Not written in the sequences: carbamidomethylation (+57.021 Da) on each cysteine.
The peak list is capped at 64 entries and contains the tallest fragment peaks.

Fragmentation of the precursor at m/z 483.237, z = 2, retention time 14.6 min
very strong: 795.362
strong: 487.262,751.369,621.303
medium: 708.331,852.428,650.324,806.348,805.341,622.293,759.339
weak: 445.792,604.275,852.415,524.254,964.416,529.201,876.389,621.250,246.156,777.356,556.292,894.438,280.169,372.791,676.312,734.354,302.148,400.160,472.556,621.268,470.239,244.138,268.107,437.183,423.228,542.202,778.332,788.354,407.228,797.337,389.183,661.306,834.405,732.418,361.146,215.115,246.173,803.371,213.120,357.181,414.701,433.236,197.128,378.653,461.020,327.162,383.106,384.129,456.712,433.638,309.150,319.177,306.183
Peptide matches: {"AVSSPYDAR": "99%"}
Matched intensity: 38%; Bond coverage: 6 of 8; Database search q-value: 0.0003; Species: Caulobacter vibrioides; Order not fixed by the main ion series: Y6-D7, A8-R9
Annotation:
y(2) 246.156
y(5)-H2O++ 302.148
b(4)-H2O 327.162
y(7)-H2O++ 389.183
y(4) 524.254
y(5)-NH3 604.275
y(5) 621.303
y(6) 708.331
y(7)-H2O 777.356
y(7)-NH3 778.332
y(7) 795.362
y(8) 894.438

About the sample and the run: Species: Caulobacter vibrioides NA1000. Experimental condition: strain: NA1000; medium: PYE. Proteins were cut into peptides with trypsin. MS used: timsTOF Pro.